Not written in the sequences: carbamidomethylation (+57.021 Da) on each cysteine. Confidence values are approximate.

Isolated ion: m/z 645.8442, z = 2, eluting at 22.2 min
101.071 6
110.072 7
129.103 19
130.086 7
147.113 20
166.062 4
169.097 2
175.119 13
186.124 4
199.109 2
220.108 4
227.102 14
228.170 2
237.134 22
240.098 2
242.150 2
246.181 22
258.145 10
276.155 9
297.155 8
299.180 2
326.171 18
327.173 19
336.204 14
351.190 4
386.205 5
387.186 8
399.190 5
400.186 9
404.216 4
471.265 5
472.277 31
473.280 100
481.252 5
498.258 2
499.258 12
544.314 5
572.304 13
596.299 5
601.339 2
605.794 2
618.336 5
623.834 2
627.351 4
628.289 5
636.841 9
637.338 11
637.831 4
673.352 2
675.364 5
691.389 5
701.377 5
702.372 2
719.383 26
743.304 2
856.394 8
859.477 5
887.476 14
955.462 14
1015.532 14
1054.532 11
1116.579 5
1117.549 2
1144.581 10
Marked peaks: 719.383 (b7) | 147.113 (y1) | 129.103 (y1-H2O) | 1015.532 (b10) | 887.476 (b9) | 572.304 (y5) | 637.338 (precursor-H2O²⁺ 13C) | 258.145 (y2-H2O) | 1144.581 (b11) | 276.155 (y2) | 636.841 (precursor-H2O²⁺) | 297.155 (internal PAQ) | 387.186 (y3-NH3) | 130.086 (y1-NH3) | 101.071 (immonium Q) | 386.205 (y3-H2O) | 691.389 (a7) | 859.477 (a9) | 618.336 (b6) | 1116.579 (a11) | 701.377 (b7-H2O) | 404.216 (y3) | 351.190 (b7-H2O²⁺) | 673.352 (y6) | 1117.549 (y11-NH3)
Peptide: RATFAATPAQEK (probable, 90%)
Molecular formula: C56H91N17O18
Precursor error: +0.8 ppm
Intensity explained: 37%
Bond coverage: 5 of 11
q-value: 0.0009
Observed mass: 1289.674 Da
Order taken from the database: R1-A6, P8-A9

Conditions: Species: Methylocystis hydrogenophila. The sample was digested using trypsin. The instrument was Q Exactive.